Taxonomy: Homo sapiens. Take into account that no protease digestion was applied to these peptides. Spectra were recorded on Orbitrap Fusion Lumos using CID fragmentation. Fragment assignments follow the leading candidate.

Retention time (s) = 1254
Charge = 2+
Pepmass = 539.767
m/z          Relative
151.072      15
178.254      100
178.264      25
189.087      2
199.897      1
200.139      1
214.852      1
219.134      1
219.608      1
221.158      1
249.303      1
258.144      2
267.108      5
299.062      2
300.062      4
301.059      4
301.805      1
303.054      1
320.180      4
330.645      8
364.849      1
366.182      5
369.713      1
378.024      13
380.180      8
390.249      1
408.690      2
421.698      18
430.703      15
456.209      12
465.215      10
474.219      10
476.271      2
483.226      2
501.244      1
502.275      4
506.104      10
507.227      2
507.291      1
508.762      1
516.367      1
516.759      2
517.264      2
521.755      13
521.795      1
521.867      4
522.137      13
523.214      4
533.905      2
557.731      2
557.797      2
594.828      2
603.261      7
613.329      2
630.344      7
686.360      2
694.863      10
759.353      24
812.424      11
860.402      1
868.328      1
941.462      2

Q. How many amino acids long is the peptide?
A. Residue count: 10.

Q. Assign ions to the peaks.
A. 219.134 is y2, 258.144 is int GVT, 267.108 is b2, 320.180 is y3, 330.645 is b6(2+), 380.180 is b7(2+), 421.698 is b8-H2O(2+), 430.703 is b8(2+), 465.215 is b9-H2O(2+), 474.219 is b9(2+), 476.271 is y5, 603.261 is b5, 613.329 is y6, 759.353 is b7, 812.424 is y8, 860.402 is b8, 941.462 is y9

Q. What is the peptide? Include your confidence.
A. HEAQHGVTSL
Confidence: near certain